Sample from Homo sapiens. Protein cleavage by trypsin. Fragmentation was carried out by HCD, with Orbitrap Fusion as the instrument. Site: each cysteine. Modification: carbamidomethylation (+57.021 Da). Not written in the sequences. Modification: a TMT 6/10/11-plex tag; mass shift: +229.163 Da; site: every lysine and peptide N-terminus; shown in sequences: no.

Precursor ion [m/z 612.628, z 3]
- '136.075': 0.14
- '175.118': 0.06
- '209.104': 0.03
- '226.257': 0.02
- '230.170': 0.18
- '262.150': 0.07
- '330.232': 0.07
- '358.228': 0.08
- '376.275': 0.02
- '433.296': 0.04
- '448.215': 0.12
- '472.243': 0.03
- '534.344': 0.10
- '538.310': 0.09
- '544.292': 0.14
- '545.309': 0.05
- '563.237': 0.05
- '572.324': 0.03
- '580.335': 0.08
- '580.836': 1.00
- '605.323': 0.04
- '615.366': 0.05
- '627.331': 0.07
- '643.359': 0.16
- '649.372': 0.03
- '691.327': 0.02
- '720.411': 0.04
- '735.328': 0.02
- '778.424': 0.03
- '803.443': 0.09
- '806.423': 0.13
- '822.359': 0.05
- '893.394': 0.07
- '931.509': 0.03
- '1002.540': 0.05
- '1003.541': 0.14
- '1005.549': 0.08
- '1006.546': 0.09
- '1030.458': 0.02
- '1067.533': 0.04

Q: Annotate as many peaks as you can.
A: y1 at 175.118 | y2 at 262.150 | y4 at 448.215 | y5 at 563.237 | y7 at 735.328 | y8 at 822.359 | y9 at 893.394 | y10 at 1030.458 | b3 at 544.292 | b4 at 643.359 | b5 at 806.423 | b6^2 at 472.243 | a4 at 615.366 | a5 at 778.424 | immonium Y at 136.075 | tag ion at 230.170

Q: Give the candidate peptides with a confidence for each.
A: EANVYHASTAN(+0.98)GESR (confidence 0.98)

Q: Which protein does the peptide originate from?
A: Serine/threonine-protein kinase RIO1 (RIOK1, Q9BRS2), residues 191 to 205.

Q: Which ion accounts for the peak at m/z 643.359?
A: The peak at m/z 643.359 is the ion b4, which here means the first 4 residues (EANV), charge 1+.

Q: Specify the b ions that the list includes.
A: b3, b4, b5 and b6.